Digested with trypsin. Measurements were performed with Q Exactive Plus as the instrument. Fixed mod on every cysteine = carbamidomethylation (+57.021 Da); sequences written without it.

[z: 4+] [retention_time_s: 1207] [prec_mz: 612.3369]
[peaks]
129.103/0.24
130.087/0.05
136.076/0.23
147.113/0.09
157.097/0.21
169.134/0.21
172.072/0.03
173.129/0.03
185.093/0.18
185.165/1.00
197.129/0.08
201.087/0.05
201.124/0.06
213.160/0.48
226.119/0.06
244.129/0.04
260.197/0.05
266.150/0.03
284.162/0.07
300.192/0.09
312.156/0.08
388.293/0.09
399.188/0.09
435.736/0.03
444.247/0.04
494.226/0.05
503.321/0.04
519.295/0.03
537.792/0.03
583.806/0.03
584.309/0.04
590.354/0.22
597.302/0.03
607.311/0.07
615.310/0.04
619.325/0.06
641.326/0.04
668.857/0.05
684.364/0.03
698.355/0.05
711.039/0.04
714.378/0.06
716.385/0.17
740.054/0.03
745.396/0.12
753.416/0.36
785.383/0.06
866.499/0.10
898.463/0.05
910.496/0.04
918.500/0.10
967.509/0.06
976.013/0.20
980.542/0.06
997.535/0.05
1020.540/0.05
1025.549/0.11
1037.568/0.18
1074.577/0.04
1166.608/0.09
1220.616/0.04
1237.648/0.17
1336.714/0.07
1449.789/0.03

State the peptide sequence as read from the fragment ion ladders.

Charge 4+ and m/z 612.3369 put the neutral mass of the precursor at 2445.318 Da.

Take water plus a proton (19.018) as the start and read the y series from the C-terminus:
y1 147.113: +128.095 = K
y2 260.197: +113.084 = L/I
y3 388.293: +128.096 = K
y4 503.321: +115.028 = D
y5 590.354: +87.033 = S
y6 753.416: +163.062 = Y
y7 866.499: +113.083 = L/I
y8 980.542: +114.043 = N
y9 1037.568: +57.026 = G
y10 1166.608: +129.040 = E
y11 1237.648: +71.040 = A
y12 1336.714: +99.066 = V
y13 1449.789: +113.075 = L/I
The whole peptide (MH+) lies 996.54 above the last y ion, matching a gap of unknown composition

Stepping through the b ions from the N-terminus, beginning from a proton (1.007):
b2 213.160: +212.153 = maybe L/I + V; order not shown
b3 300.192: +87.032 = S
b? 997.535: +697.343 = a gap of unknown composition

The steps fix [gap 212.153]S[gap 697.343]LVAEGNLYSDKLK, where a mass stands for residues that they leave open. I and L are not distinguished.

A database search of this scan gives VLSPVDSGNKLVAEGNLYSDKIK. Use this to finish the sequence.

- VL: calculated 212.152, observed 212.153
- PVDSGNK: calculated 697.340, observed 697.343
The peptide's calculated mass is 2445.312 Da.

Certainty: 99%
Fragment assignments: [(129.10, "y1-H2O"), (130.09, "y1-NH3"), (136.08, "imm. Y"), (147.11, "y1"), (157.10, "int SP-CO"), (169.13, "int PV-CO"), (172.07, "int GN"), (173.13, "int LS-CO"), (185.09, "int SP"), (185.17, "a2"), (197.13, "int PV"), (201.09, "int AE"), (201.12, "int LS"), (213.16, "b2"), (244.13, "int DK"), (260.20, "y2"), (266.15, "int SPV-H2O"), (284.16, "int SPV"), (300.19, "b3"), (312.16, "int PVD"), (388.29, "y3"), (399.19, "int SPVD"), (444.25, "int SDKI"), (494.23, "int YSDK"), (503.32, "y4"), (583.81, "y10++"), (584.31, "y10++ iso1"), (590.35, "y5"), (619.33, "y11++"), (668.86, "y12++"), (716.39, "y20+++"), (745.40, "y21+++"), (753.42, "y6"), (866.50, "y7"), (918.50, "y17++"), (967.51, "y18-NH3++"), (976.01, "y18++"), (980.54, "y8"), (997.54, "b10"), (1020.54, "y9-NH3"), (1025.55, "y19++"), (1037.57, "y9"), (1166.61, "y10"), (1220.62, "y11-NH3"), (1237.65, "y11"), (1336.71, "y12"), (1449.79, "y13")]